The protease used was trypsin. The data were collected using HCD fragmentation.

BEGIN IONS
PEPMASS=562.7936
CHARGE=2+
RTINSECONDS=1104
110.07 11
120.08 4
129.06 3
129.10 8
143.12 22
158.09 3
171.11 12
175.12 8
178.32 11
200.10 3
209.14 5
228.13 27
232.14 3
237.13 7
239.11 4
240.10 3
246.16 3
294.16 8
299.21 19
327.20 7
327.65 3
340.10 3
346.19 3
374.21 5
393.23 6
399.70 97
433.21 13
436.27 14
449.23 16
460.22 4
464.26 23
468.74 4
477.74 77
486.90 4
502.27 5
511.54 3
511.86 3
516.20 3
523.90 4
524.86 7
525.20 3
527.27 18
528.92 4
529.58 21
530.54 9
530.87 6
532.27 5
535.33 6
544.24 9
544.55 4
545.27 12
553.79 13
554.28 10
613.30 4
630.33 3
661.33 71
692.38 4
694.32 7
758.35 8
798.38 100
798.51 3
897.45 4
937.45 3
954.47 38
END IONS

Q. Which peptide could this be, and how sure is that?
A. AVGVHVESNGR
Reliability: 99%
Not ruled out: none

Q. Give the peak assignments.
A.
mz,ion
175.12,y1
232.14,y2
346.19,y3
433.21,y4
661.33,y6
798.38,y7
399.70,y7^2
897.45,y8
449.23,y8^2
954.47,y9
477.74,y9^2
527.27,y10^2
171.11,b2
228.13,b3
327.20,b4
464.26,b5
692.38,b7
158.09,y1-NH3
937.45,y9-NH3
468.74,y9-H2O^2
143.12,a2
299.21,a4
436.27,a5
553.79,prec-H2O^2
554.28,prec-NH3^2
209.14,internal-VH-CO
237.13,internal-VH
294.16,internal-GVH
393.23,internal-VGVH
110.07,Imm-H